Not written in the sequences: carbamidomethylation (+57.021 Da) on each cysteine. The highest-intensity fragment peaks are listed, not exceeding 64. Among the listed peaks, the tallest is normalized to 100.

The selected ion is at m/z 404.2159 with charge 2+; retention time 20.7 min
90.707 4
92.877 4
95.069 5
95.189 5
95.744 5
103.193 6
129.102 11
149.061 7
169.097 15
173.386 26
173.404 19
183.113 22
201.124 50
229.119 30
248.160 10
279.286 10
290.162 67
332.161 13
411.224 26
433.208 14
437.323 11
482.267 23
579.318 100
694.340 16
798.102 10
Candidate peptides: {"LDPAYTK": "99%"}
Backbone bonds with an ion: 5 of 6; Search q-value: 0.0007; Source protein: Type II secretion system protein G (epsG, A0A0D8FU61); Species: Ferrimicrobium acidiphilum; Measured neutral mass: 806.417 Da
Annotation:
90.707 4 ?
92.877 4 ?
95.069 5 ?
95.189 5 ?
95.744 5 ?
103.193 6 ?
129.102 11 y1-18
149.061 7 ?
169.097 15 internal-PA
173.386 26 ?
173.404 19 ?
183.113 22 ?
201.124 50 a2
229.119 30 b2
248.160 10 y2
279.286 10 ?
290.162 67 y5(2+)
332.161 13 internal-PAY
411.224 26 y3
433.208 14 internal-PAYT
437.323 11 ?
482.267 23 y4
579.318 100 y5
694.340 16 y6
798.102 10 ?

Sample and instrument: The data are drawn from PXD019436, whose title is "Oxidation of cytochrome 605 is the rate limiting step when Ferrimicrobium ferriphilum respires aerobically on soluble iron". Derived from Ferrimicrobium acidiphilum DSM 19497. Sample conditions: run type: fraction series; strain: DSM 19497; material: cells; fraction: basic reverse phase fraction 03. Digestion was done with trypsin. Spectra were acquired by HCD fragmentation; the instrument was Orbitrap Fusion.